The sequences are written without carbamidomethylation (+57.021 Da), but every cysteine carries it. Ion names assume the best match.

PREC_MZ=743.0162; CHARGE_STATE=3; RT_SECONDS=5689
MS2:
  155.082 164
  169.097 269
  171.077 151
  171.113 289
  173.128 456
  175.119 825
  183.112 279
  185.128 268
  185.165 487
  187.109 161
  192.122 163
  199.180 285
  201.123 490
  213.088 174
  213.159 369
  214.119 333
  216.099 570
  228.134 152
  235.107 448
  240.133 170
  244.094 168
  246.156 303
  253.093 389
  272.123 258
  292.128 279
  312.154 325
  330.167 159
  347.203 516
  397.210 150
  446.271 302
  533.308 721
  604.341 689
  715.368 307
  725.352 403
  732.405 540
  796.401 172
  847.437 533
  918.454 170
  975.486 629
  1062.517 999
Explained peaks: 175.119 = y1, 246.156 = y2, 347.203 = y3, 446.271 = y4, 533.308 = y5, 604.341 = y6, 732.405 = y7, 847.437 = y8, 918.454 = y9, 975.486 = y10, 1062.517 = y11, 201.123 = b2, 330.167 = b3, 715.368 = y7-NH3, 183.112 = b2-H2O, 312.154 = b3-H2O, 173.128 = a2, 169.097 = SV-H2O internal, 187.109 = SV internal, 216.099 = QS internal, 235.107 = AY internal, 244.094 = DQ internal, 272.123 = AAE internal, 292.128 = YQ internal
Leading candidate: LSEMAAEAAYQSGADQASVTAR
Est. probability: 99%
Competing matches: none close
Formula: C91H147N27O36S
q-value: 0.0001
Precursor neutral mass: 2226.027 Da
Residues the ladder does not order: L1-S2, M4-Q11

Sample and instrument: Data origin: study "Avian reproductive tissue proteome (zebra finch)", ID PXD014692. Source species: Taeniopygia guttata. Experimental condition: run type: fraction series; extract: RIPA buffer protein extract, SDS-PAGE in-gel tryptic digest. Proteins were cut into peptides with trypsin. Peptides were fragmented with HCD and the spectra were recorded on Q Exactive.